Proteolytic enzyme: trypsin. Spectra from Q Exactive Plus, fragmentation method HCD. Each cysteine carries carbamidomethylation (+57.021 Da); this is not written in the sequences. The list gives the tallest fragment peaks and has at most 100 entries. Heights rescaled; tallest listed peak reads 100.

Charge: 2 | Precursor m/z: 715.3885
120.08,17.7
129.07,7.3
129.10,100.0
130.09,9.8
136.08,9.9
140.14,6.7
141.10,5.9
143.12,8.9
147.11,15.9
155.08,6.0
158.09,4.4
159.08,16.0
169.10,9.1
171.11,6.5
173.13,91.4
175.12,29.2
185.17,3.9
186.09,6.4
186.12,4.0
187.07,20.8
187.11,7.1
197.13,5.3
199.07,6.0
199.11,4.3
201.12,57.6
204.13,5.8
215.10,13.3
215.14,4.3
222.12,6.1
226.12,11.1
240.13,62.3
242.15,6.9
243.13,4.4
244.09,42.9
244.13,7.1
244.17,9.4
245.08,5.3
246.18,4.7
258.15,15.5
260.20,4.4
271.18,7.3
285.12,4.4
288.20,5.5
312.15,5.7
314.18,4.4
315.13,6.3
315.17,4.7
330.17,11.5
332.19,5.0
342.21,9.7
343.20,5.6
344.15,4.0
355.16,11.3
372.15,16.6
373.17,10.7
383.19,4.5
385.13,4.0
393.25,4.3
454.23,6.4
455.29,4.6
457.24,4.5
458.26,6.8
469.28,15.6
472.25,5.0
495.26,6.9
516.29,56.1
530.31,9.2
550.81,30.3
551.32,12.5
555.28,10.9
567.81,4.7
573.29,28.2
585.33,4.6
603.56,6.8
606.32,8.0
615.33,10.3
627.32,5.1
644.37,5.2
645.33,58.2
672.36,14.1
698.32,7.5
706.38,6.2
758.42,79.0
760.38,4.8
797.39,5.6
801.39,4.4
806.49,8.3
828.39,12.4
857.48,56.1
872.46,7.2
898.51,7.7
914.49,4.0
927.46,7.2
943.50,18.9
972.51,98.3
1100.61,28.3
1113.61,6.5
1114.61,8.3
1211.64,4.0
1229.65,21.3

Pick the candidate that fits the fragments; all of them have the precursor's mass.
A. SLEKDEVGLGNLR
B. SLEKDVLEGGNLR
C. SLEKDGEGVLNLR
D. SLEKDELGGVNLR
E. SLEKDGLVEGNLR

SLEKDVLEGGNLR, option B.

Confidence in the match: 99%
Interpreted peaks: 158.09 y1-NH3+, 159.08 int EG-CO, 173.13 a2+, 175.12 y1+, 187.07 int EG, 187.11 int DV-CO, 201.12 b2+, 215.10 int DV, 215.14 int LE-CO, 240.13 int EK-H2O, 243.13 int LE, 244.09 int EGG, 244.13 int KD, 258.15 int EK, 271.18 y2-NH3+, 288.20 y2+, 312.15 b3-H2O+, 330.17 b3+, 343.20 int KDV, 355.16 int EKD-H2O, 373.17 int EKD, 458.26 b4+, 516.29 y5+, 550.81 y10++, 555.28 b5-H2O+, 573.29 b5+, 606.32 y11-H2O++, 615.33 y11++, 627.32 y6-H2O+, 644.37 a6+, 645.33 y6+, 672.36 b6+, 706.38 prec-H2O++, 758.42 y7+, 857.48 y8+, 914.49 b8+, 972.51 y9+, 1100.61 y10+, 1211.64 y11-H2O+, 1229.65 y11+